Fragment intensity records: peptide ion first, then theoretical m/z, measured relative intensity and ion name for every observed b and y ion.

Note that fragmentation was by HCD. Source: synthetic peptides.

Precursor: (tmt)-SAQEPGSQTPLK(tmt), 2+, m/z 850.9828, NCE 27
• 317.202 — 110 b1
• 376.276 — 310 y1
• 388.239 — 140 b2
• 516.298 — 220 b3
• 528.816 — 70 y8(2+)
• 586.413 — 519 y3
• 645.341 — 999 b4
• 687.460 — 140 y4
• 692.885 — 20 y11(2+)
• 742.393 — 30 b5
• 799.415 — 30 b6
• 815.519 — 60 y5
• 886.447 — 50 b7
• 902.551 — 40 y6
• 959.572 — 40 y7
• 1014.505 — 80 b8
• 1056.625 — 739 y8
• 1115.553 — 200 b9
• 1185.668 — 90 y9
• 1313.726 — 40 y10
• 1325.690 — 80 b11
• 1384.763 — 40 y11

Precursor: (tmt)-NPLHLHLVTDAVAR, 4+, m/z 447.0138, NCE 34
• 173.116 — 10 y3(2+)
• 175.119 — 170 y1
• 246.156 — 260 y2
• 314.522 — 50 b6(3+)
• 344.213 — 430 b1
• 345.224 — 290 y3
• 346.208 — 260 b4(2+)
• 352.217 — 10 b7(3+)
• 402.750 — 160 b5(2+)
• 416.262 — 490 y4
• 441.266 — 40 b2
• 471.280 — 999 b6(2+)
• 491.277 — 20 y9(2+)
• 527.822 — 350 b7(2+)
• 531.289 — 350 y5
• 554.350 — 170 b3
• 577.356 — 80 b8(2+)
• 616.349 — 10 y11(2+)
• 632.336 — 470 y6
• 685.393 — 100 b10(2+)
• 691.409 — 200 b4
• 720.912 — 20 b11(2+)
• 721.417 — 10 y13(2+)
• 731.405 — 50 y7
• 804.493 — 360 b5
• 844.489 — 30 y8
• 981.548 — 30 y9

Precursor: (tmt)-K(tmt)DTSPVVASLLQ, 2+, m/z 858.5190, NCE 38
• 147.076 — 278 y1
• 260.160 — 222 y2
• 543.832 — 999 b6(2+)
• 587.428 — 55 b1
• 593.366 — 899 b7(2+)
• 628.884 — 777 b8(2+)
• 672.400 — 511 b9(2+)
• 702.455 — 100 b2
• 728.942 — 33 b10(2+)
• 729.451 — 33 y7
• 803.503 — 33 b3
• 890.535 — 111 b4
• 1086.656 — 111 b6
• 1185.724 — 67 b7
• 1256.761 — 44 b8
• 1343.793 — 33 b9
• 1456.878 — 11 b10